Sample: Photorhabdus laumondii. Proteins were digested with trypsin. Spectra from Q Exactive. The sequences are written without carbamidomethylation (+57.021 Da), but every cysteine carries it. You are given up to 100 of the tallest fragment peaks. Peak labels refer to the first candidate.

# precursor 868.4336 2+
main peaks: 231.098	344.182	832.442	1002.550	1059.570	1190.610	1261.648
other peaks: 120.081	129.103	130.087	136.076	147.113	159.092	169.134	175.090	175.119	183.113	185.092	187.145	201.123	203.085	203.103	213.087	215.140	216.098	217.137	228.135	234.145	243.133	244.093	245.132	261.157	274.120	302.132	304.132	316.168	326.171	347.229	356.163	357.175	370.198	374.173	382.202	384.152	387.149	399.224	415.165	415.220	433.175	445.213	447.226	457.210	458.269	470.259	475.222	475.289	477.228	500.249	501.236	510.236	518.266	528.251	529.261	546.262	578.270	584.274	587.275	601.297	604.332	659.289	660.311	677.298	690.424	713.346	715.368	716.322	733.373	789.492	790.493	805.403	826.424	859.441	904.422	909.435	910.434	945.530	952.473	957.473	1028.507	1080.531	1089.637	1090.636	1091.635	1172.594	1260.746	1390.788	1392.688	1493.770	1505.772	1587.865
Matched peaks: 129.103 y1-18; 130.087 y1-17; 147.113 y1; 175.090 internal MA-28; 183.113 internal LS-18; 201.123 internal LS; 203.085 internal MA; 203.103 a2; 213.087 b2-18; 215.140 internal EL-28; 217.137 internal LM-28; 228.135 internal GGL; 231.098 b2; 234.145 y2; 243.133 internal EL; 245.132 internal LM; 316.168 internal LMA; 326.171 b3-18; 344.182 b3; 347.229 y3; 356.163 internal ELM-18; 374.173 internal ELM; 387.149 internal EEQ; 399.224 internal GLVE; 445.213 internal ELMA; 447.226 a4; 457.210 b4-18; 475.222 b4; 475.289 y4; 518.266 a5; 528.251 b5-18; 529.261 b5-18 13C; 546.262 b5; 604.332 y5; 659.289 b6-18; 677.298 b6; 715.368 y6-18; 733.373 y6; 832.442 y7; 904.422 b9; 945.530 y8; 1002.550 y9; 1059.570 y10; 1172.594 y11-18; 1190.610 y11; 1261.648 y12; 1392.688 y13; 1505.772 y14
Interpretation: TELMAMGGLVEEQLSK
ID confidence: 0.99
Molecular formula: C73H126N18O26S2
Calculated mass: 1734.8532 Da
Error: -0.3 ppm
Cleavages seen: 14 of 15
Protein match: Phosphate-specific transport system accessory protein PhoU (phoU, A0A6L9JN68)
Location: 23-38
Organism: Photorhabdus laumondii
Measured neutral mass: 1734.853 Da
Stretches of unproven order: T1-E2